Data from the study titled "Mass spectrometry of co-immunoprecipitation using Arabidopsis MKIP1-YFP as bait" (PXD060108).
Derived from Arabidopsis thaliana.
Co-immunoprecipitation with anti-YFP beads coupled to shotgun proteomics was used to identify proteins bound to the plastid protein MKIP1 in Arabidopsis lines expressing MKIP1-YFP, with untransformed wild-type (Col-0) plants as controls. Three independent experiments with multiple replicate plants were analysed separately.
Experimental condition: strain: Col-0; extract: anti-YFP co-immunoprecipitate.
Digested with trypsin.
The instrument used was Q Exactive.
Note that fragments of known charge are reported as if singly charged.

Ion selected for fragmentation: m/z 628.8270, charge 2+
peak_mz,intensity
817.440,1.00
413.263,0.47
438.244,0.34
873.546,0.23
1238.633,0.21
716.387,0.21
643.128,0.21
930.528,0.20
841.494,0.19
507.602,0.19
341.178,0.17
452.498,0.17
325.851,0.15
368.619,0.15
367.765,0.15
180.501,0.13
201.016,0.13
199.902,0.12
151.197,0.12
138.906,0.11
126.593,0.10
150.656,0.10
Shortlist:
  DPNLTAEEIVR (confidence 90%)
Modifications: none
Chemical formula: C53H89N15O20
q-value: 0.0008
Order not shown by the fragments: D1-N3, A6-R11
Fragment annotation:
y6 716.387
y7 817.440
y8 930.528